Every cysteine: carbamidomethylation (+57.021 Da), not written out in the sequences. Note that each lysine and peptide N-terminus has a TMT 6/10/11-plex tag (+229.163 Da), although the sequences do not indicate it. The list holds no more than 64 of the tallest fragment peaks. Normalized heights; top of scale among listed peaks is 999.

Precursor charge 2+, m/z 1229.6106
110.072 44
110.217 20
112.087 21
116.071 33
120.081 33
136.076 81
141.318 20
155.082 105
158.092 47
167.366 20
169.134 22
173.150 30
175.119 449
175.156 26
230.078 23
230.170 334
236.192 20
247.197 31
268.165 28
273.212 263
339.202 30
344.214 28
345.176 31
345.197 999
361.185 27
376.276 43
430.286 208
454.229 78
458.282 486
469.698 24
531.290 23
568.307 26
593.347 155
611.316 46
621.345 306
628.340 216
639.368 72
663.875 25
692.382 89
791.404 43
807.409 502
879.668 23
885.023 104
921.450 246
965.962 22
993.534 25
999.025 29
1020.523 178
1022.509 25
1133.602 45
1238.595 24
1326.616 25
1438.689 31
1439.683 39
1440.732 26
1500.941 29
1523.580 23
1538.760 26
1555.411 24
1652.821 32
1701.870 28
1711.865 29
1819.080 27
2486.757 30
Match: DLYAN(deam)NVLSGGTTMYPGIADR
Probability: 98%
Elemental formula: C104[13C]4H169N26[15N]O36S; Theoretical neutral mass: 2457.2049 Da; Explained intensity: 78%; Order not fixed by the main ion series: G10-M14, G17-I18, A19-D20
Fragment matches:
110.072 44 unknown
110.217 20 unknown
112.087 21 imm(R-NH3)
116.071 33 unknown
120.081 33 unknown
136.076 81 imm(Y)
141.318 20 unknown
155.082 105 int PG
158.092 47 y1-NH3+
167.366 20 unknown
169.134 22 unknown
173.150 30 unknown
175.119 449 y1+
175.156 26 unknown
230.078 23 int N(deam)N
230.170 334 intact tag
236.192 20 unknown
247.197 31 unknown
268.165 28 int PGI
273.212 263 unknown
339.202 30 int PGIA
344.214 28 unknown
345.176 31 unknown
345.197 999 b1+
361.185 27 y3+
376.276 43 unknown
430.286 208 a2+
454.229 78 int PGIAD
458.282 486 b2+
469.698 24 unknown
531.290 23 y5+
568.307 26 unknown
593.347 155 a3+
611.316 46 y6-NH3+
621.345 306 b3+
628.340 216 y6+
639.368 72 unknown
663.875 25 unknown
692.382 89 b4+
791.404 43 y7+
807.409 502 b5+
879.668 23 unknown
885.023 104 unknown
921.450 246 b6+
965.962 22 unknown
993.534 25 unknown
999.025 29 unknown
1020.523 178 b7+
1022.509 25 unknown
1133.602 45 b8+
1238.595 24 y12+
1326.616 25 unknown
1438.689 31 y14+
1439.683 39 y14+ isotope
1440.732 26 unknown
1500.941 29 unknown
1523.580 23 unknown
1538.760 26 unknown
1555.411 24 unknown
1652.821 32 unknown
1701.870 28 unknown
1711.865 29 unknown
1819.080 27 unknown
2486.757 30 unknown

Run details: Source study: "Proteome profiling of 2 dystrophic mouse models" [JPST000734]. The material is from Mus musculus. Sample conditions: strain: C57BL/6 background; material: tibialis anterior muscle; health: mixed: healthy and Duchenne muscular dystrophy models; multiplexed genotypes: wild type, mdx, mdx52 (3 mice each); fraction: IEF fraction 06. Digestion was done with trypsin. Setup: Q Exactive, HCD.